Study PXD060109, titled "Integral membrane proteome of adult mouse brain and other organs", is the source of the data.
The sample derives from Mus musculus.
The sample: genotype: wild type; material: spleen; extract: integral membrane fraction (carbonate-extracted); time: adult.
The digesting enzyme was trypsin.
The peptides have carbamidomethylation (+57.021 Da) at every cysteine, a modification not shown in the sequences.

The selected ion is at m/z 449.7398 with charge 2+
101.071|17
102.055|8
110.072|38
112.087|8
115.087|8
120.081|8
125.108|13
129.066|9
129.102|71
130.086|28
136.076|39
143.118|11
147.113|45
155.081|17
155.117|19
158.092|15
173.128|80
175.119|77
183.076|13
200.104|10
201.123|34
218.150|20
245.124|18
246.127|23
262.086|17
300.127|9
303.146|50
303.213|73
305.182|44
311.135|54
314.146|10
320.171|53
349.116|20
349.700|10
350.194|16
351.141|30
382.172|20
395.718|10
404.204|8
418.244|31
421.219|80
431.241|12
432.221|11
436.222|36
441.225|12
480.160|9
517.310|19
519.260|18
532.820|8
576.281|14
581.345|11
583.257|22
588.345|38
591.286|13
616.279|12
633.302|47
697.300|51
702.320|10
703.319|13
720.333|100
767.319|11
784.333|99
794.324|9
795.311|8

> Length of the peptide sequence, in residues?
Peptide length = 8 residues.

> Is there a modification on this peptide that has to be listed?
Yes. Modification(s): cyclisation to pyroglutamate on the N-terminus.

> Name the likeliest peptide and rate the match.
  (pyro)-QAQAVDKR (very high, 99%)

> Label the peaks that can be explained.
175.119 → y1 +R
303.213 → y2 +K
418.244 → y3 +D
517.310 → y4 +V
588.345 → y5 +A
183.076 → b2 +(pyro)-QA
311.135 → b3 +Q
382.172 → b4 +A
158.092 → y1-NH3
349.700 → y6-H2O^2
350.194 → y6-NH3^2
155.081 → a2
441.225 → prec-NH3^2
101.071 → imm Q
112.087 → imm R-NH3